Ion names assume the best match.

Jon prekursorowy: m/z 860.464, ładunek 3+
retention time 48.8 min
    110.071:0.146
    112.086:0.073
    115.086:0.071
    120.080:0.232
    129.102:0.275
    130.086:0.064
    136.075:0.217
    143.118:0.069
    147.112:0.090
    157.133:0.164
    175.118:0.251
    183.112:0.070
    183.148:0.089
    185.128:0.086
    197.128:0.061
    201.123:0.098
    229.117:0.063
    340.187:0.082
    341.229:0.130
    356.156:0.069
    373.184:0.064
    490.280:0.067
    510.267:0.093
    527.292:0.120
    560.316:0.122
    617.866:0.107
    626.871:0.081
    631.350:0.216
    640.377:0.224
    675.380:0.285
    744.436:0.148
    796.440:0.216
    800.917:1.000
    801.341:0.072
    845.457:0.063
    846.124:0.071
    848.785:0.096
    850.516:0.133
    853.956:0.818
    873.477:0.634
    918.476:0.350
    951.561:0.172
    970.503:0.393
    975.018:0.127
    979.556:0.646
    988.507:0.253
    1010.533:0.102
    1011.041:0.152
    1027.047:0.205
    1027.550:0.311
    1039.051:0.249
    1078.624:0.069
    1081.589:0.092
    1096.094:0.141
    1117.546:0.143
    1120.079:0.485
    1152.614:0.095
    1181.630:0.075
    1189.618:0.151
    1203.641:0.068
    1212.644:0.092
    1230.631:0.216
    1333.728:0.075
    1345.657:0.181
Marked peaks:
ion	m/z
y1 +R	175.118
y5	560.316
y6 +A	631.350
y7 +I	744.436
y8 +E	873.477
y9 +D	988.507
y10 +E	1117.546
y11 +L	1230.631
y12 +D	1345.657
y14 2+ +VR	800.917
y17 2+ +PLE	970.503
y18 2+ +L	1027.047
y20 2+ +GE	1120.079
b2 +AL	185.128
b3 +R	341.229
b5 +GE	527.292
b6 +L	640.377
b8 +PL	850.516
b9 +E	979.556
b9 2+	490.280
b10 +V	1078.624
b11 2+ +R	617.866
b12 2+ +D	675.380
b14 2+ +LE	796.440
b15 2+ +D	853.956
b16 2+ +E	918.476
b17 2+ +I	975.018
b18 2+ +A	1010.533
b19 2+ +G	1039.051
b21 2+ +LN	1152.614
y3-NH3	373.184
y21-NH3 2+	1189.618
b5-NH3	510.267
a2	157.133
a9	951.561
internal-EV-CO	201.123
internal-EV	229.117
internal-ELP	340.187
immonium R-NH3	112.086
b18 2+ isotope	1011.041
y18 2+ isotope	1027.550
Match: ALRGELPLEVRDLEDEIAGLNTR
Posterior probability: 99%
PTMs: none; Formula: C110H187N33O38; Explained intensity: 80%; Backbone bonds with an ion: 18 of 22; Neutral mass: 2578.370 Da; Order not fixed by the main ion series: A1-L2, G4-E5, P7-L8, L20-N21

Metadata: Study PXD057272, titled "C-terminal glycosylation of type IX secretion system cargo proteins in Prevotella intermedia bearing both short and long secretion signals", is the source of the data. The sample derives from Prevotella intermedia ATCC 25611 = DSM 20706. Sample details: strain: ATCC 25611; medium: brain-heart infusion and tryptic soy broth with hemin, vitamin K and cysteine; time: 24 h growth. Protease used: trypsin. Acquired on Orbitrap Fusion Lumos.